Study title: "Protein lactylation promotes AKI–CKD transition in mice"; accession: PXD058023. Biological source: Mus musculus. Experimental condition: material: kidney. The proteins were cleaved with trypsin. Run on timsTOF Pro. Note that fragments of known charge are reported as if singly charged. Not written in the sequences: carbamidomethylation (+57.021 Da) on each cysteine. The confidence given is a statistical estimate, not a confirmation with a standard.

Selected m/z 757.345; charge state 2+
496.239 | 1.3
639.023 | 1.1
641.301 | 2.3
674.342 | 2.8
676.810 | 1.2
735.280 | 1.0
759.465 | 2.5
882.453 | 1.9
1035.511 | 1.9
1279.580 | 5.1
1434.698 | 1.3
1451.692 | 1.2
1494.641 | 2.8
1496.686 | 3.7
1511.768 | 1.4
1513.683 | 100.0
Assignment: YADEM(ox)K(hib)EIQER
Est. probability: 0.40
What each peak is:
674.342	y5
1035.511	y7
1279.580	y9
1513.683	precursor